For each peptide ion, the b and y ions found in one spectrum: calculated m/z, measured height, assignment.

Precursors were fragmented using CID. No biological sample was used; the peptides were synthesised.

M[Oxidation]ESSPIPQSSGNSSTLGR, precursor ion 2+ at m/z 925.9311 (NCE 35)
277.085 11 b2
345.224 6 y3
364.117 9 b3
446.272 3 y4
451.149 29 b4
483.236 1 y10^2
533.304 18 y5
548.202 4 b5
595.792 38 y12^2
620.336 18 y6
661.286 160 b6
700.860 31 y14^2
734.379 8 y7
744.376 36 y15^2
758.339 3 b7
787.892 22 y16^2
791.401 44 y8
852.413 3 y17^2
878.433 42 y9
886.398 39 b8
965.465 71 y10
973.430 17 b9
1060.462 17 b10
1093.523 12 y11
1117.483 3 b11
1190.576 999 y12
1231.526 8 b12
1303.660 9 y13
1318.558 8 b13
1400.713 116 y14
1405.590 3 b14
1487.745 29 y15
1506.638 8 b15
1574.777 9 y16
1619.722 17 b16
1676.743 10 b17

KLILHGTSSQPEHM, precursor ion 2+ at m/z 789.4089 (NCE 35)
242.186 15 b2
287.117 202 y2
355.270 81 b3
382.245 35 b7^2
408.171 10 y7^2
416.160 20 y3
425.761 6 b8^2
468.354 173 b4
469.277 42 b9^2
487.206 11 y9^2
513.213 453 y4
533.306 18 b10^2
555.735 102 y10^2
581.833 19 b11^2
605.413 439 b5
612.277 40 y11^2
641.271 42 y5
646.354 59 b12^2
662.435 110 b6
668.819 188 y12^2
714.883 999 b13^2
725.361 280 y13^2
728.303 96 y6
763.482 145 b7
815.335 110 y7
850.515 74 b8
916.383 96 y8
937.547 102 b9
973.404 677 y9
1065.605 763 b10
1110.463 544 y10
1162.658 32 b11
1223.547 230 y11
1291.700 350 b12
1336.631 47 y12
1428.759 1 b13
1449.715 14 y13

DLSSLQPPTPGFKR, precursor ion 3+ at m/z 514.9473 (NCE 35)
175.119 4 y1
225.645 1 y3^2
229.118 101 b2
254.156 1 y4^2
302.682 13 y5^2
303.214 13 y2
316.150 26 b3
353.206 1 y6^2
401.732 9 y7^2
403.182 9 b4
450.259 348 y8^2
450.282 348 y3
514.288 3 y9^2
516.266 1 b5
570.830 81 y10^2
604.357 10 y5
614.346 151 y11^2
644.325 56 b6
657.862 999 y12^2
684.862 2 b13^2
705.404 5 y6
714.404 2 y13^2
741.378 1 b7
802.457 4 y7
838.430 1 b8
899.510 4 y8
939.478 1 b9
1140.652 1 y10

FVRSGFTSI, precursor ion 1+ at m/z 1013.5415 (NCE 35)
320.182 11 y3
403.245 667 b3
467.250 30 y4
490.277 218 b4
524.271 31 y5
547.299 117 b5
611.304 96 y6
694.367 211 b6
767.405 539 y7
795.415 369 b7
866.473 182 y8
882.447 999 b8